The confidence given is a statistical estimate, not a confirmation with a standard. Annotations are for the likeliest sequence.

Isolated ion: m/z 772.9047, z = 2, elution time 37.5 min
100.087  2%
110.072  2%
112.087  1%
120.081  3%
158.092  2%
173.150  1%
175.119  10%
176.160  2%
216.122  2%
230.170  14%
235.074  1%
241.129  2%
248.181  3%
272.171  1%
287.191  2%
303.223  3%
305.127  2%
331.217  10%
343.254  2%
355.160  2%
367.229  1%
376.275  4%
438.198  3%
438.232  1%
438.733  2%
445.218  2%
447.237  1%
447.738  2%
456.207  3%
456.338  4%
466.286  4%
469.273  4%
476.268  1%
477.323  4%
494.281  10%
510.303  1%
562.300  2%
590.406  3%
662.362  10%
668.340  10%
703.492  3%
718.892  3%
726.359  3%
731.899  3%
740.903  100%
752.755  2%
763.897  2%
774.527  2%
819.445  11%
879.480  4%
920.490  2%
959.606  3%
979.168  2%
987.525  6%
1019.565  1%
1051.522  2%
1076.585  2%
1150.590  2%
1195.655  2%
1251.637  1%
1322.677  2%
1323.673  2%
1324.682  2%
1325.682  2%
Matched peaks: 175.119 is y1; 726.359 is y6; 1051.522 is y9; 331.217 is b1; 494.281 is b2; 819.445 is b5; 920.490 is b6; 1019.565 is b7; 1076.585 is b8; 158.092 is y1-NH3; 305.127 is y2-NH3; 662.362 is y6-CH4SO; 987.525 is y9-CH4SO; 1150.590 is y10-CH4SO; 476.268 is b2-H2O; 303.223 is a1; 466.286 is a2; 740.903 is precursor-CH4SO++; 763.897 is precursor-H2O++; 112.087 is imm. R-NH3; 120.081 is imm. F; 230.170 is whole tag
Possible sequences:
1. (+229.16)-TYPLDTVGFM(+15.99)R 99%
Modified residues: a TMT 6/10/11-plex tag on the N-terminus and oxidation on M10
Calculated monoisotopic mass: 1543.7908 Da
Precursor mass error: +2.6 ppm
Bonds covered: 7 of 10
Protein: RsbT co-antagonist protein RsbRD N-terminal domain-containing protein (DQK91_17330, A0A6P1ZC14)
Protein positions: 25-35
Neutral mass: 1543.795 Da
Order taken from the database: P3-D5, F9-M10

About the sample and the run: In terms of species, the sample is from Oceanidesulfovibrio marinus. Sample details: run type: fraction series; strain: CS1; material: cells. Enzyme: trypsin. Fragment spectra were generated by HCD and measured on Q Exactive Plus.